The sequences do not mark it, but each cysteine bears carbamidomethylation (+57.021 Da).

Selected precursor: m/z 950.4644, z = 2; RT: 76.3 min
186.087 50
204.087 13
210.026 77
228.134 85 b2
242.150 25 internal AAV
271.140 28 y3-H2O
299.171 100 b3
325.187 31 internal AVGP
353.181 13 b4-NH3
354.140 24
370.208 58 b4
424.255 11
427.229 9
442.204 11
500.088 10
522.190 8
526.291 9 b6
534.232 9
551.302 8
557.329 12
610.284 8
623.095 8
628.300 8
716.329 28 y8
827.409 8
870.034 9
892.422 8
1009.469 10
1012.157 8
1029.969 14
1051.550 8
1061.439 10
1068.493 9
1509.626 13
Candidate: VQAAVGPMTESLGQGQGQAA, 90%
Modifications: none | Calculated mass: 1898.9156 Da | Share of listed intensity explained: 51% | Bond coverage: 5 of 19 | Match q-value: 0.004 | From protein: Apolipoprotein A-II (LOC106605687, A0A1S3RYP1) | Residues: 93-112 | Species: Salmo salar | Neutral mass: 1898.914 Da | Order not fixed by the main ion series: V1-Q2, V5-G6, P7-L12, G13-A20

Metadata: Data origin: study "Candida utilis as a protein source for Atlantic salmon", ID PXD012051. Sample source (organism): Salmo salar. Protein cleavage by trypsin. Analysis was carried out on Q Exactive.